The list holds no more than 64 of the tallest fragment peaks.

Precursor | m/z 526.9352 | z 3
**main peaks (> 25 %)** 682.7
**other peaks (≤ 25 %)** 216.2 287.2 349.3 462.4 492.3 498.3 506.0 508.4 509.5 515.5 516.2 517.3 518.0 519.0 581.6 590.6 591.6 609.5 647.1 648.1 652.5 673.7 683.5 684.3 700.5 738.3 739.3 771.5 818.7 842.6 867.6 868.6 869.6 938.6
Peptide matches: {"SQALEAHAASFATFK": "90%"}
Calculated mass: 1577.7838 Da
Intensity explained: 62%
Cleavages seen: 4 of 14
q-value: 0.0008
Peak labels: y8 at 842.6, y11++ +EAH at 590.6, y12++ +L at 647.1, y13++ +A at 682.7, b2 +SQ at 216.2, y14-NH3++ at 738.3

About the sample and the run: The sample was prepared from Selaginella moellendorffii. Sample conditions: run type: fraction series; material: green tissue; extract: native protein extract, size exclusion chromatography; fraction: SEC fraction 04. The digesting enzyme was trypsin. Mass spectrometer used: Orbitrap Fusion Lumos. Expect fragment mass errors of up to 0.5 m/z.